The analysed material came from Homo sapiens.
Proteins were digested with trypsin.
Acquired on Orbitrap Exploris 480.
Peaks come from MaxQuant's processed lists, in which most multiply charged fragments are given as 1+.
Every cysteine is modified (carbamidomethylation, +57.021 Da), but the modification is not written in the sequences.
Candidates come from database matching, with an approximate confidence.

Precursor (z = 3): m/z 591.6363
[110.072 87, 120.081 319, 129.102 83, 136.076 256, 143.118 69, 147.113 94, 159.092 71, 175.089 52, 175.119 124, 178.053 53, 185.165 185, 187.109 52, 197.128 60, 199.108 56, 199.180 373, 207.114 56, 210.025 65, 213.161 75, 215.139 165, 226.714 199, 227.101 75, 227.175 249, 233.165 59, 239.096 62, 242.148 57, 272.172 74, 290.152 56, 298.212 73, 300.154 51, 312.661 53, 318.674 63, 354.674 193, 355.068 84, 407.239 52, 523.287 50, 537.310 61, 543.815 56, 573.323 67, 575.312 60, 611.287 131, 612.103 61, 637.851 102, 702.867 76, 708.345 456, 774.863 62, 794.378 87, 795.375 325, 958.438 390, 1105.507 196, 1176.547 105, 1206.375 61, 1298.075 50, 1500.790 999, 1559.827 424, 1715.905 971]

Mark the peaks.
175.119 y1 +R; 611.287 y5; 708.345 y6 +P; 354.674 y6^2; 795.375 y7 +S; 958.438 y8 +Y; 1105.507 y9 +F; 1176.547 y10 +A; 227.175 b2 +LL; 298.212 b3 +A; 199.180 a2; 242.148 internal AAV; 300.154 internal AVE; 110.072 Imm-H; 120.081 Imm-F; 136.076 Imm-Y

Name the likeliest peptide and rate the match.
1. LLAAVEAFYSPPSHDR (near certain, 99%)

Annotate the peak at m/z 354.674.
m/z: 354.674 | Ion: y6^2 | Description: the last 6 residues (PPSHDR), charge 2+

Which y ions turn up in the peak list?
y1, y5, y6, y7, y8, y9 and y10.

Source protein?
Calcium homeostasis endoplasmic reticulum protein (CHERP, Q8IWX8), residues 686 to 701.

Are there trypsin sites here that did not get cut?
It has none.